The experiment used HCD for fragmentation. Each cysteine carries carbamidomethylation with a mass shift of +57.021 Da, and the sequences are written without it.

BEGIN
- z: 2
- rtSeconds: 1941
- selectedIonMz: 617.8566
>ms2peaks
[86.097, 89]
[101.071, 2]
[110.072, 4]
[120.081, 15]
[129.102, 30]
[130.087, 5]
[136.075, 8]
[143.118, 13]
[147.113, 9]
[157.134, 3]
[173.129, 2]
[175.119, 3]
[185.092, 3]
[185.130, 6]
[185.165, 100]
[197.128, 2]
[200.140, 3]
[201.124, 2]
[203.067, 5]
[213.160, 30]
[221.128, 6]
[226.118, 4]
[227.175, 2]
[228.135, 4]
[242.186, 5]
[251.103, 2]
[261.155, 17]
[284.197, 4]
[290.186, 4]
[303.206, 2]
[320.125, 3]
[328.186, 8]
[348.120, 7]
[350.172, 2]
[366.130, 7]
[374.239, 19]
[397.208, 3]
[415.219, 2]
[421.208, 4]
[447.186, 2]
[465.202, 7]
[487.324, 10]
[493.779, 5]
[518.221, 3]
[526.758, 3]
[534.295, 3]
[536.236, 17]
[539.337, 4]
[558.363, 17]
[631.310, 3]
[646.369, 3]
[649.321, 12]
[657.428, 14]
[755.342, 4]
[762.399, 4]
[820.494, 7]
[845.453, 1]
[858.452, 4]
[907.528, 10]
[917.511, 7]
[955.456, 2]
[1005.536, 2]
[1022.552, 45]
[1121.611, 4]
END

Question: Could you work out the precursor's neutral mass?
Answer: With 1.00728 as the proton mass, (m/z − 1.00728) × 2 = 1233.699 Da.

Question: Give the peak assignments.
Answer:
- a2+, 185.17
- immonium L/I, 86.10
- y9+, 1022.55
- y1-H2O+, 129.10
- b2+, 213.16
- y3+, 374.24
- y2+, 261.16
- y5+, 558.36
- y6+, 657.43
- y8+, 907.53
- y4+, 487.32
- y1+, 147.11
- b3+, 328.19
- immonium Y, 136.08
- y7+, 820.49
- int(DSY-H2O), 348.12
- int(DSY), 366.13
- int(AI), 185.13
- int(DS), 203.07
- y1-NH3+, 130.09
- y10+, 1121.61
- int(IN), 228.14
- int(SYVA), 421.21
- int(VAI), 284.20
- b4-H2O+, 397.21
- int(IN-CO), 200.14
- int(AI-CO), 157.13
- int(SYV), 350.17
- int(SY), 251.10
- y9-NH3+, 1005.54
- int(II), 227.18
- b4+, 415.22

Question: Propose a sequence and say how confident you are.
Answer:
1) LVDSYVAIINK (0.99)